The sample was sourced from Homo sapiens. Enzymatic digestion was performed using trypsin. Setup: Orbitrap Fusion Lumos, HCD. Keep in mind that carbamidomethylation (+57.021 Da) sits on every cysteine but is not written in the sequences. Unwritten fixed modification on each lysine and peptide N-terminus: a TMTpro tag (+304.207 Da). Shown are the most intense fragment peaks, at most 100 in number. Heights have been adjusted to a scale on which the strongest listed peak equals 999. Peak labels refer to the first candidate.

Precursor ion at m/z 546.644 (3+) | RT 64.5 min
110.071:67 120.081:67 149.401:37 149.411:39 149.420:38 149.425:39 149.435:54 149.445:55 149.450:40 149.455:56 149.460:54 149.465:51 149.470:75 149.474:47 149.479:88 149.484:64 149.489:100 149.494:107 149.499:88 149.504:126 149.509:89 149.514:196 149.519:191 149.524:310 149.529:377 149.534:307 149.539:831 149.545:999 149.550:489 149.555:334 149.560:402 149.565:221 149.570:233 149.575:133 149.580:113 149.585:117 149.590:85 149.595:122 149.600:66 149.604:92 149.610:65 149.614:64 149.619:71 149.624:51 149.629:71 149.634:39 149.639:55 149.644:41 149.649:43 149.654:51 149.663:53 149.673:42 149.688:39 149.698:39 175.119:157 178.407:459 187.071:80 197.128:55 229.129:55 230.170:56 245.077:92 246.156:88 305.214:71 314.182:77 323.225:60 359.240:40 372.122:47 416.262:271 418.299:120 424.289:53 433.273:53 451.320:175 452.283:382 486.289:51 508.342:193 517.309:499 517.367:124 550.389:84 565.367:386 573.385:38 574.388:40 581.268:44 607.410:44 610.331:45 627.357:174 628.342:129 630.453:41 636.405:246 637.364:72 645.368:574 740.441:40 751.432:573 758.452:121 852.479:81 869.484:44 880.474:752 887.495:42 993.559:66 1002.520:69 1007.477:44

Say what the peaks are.
175.119 [y1 +R], 246.156 [y2 +A], 359.240 [y3 +L], 416.262 [y4 +G], 517.309 [y5 +T], 645.368 [y6 +Q], 758.452 [y7 +I], 887.495 [y8 +E], 1002.520 [y9 +D], 452.283 [b1 +F], 565.367 [b2 +I], 636.405 [b3 +A], 751.432 [b4 +D], 880.474 [b5 +E], 993.559 [b6 +I], 229.129 [y2-NH3], 627.357 [y6-H2O], 628.342 [y6-NH3], 314.182 [y6-H2O++], 740.441 [y7-H2O], 869.484 [y8-H2O], 424.289 [a1], 852.479 [a5], 120.081 [immonium F], 305.214 [intact tag]

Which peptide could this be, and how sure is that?
FIADEIQTGLAR
P(correct): 0.99

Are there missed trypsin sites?
Zero missed sites.

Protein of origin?
Ornithine aminotransferase, mitochondrial (OAT, P04181), residues 260 to 271.

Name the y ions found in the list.
y1, y2, y3, y4, y5, y6, y7, y8 and y9.

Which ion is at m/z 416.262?
You are looking at y4 at m/z 416.262, which corresponds to the last 4 residues (GLAR), charge 1+.